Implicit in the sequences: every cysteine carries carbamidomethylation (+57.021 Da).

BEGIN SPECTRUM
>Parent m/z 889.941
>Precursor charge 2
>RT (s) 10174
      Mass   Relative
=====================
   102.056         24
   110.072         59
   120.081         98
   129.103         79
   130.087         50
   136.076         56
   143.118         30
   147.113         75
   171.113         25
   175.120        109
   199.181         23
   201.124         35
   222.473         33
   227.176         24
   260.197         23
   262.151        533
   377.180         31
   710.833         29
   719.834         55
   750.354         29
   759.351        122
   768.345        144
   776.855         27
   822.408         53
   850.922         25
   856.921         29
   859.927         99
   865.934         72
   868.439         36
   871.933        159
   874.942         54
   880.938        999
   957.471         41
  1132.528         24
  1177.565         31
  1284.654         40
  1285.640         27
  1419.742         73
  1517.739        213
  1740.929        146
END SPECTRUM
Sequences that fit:
1. ILNPAAIPEGQFIDSR, carrying a calcium ion in place of two protons (+37.947 Da) at an undetermined site - 35%
2. another sequence or form - 65%
Peak assignments: 120.081 Imm-F, 175.120 y1, 199.181 a2, 227.176 b2, 262.151 y2, 377.180 y3, 710.833 y13-H2O++, 719.834 y13++, 768.345 y14-NH3++, 776.855 y14++, 822.408 y7, 880.938 p-H2O++, 957.471 b9, 1517.739 b14

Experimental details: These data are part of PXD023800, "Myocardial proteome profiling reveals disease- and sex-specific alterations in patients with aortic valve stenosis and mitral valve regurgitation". Species sampled: Homo sapiens. Left ventricular myocardial biopsies from patients with aortic valve stenosis, mitral valve regurgitation and healthy donor hearts were profiled by label-free proteomics to find disease- and sex-specific protein changes. Individual samples were measured on an Orbitrap Fusion, and a pooled reference peptide mix from all groups was measured on a Q Exactive HF-X. The digesting enzyme was trypsin. Method used for fragmentation: HCD.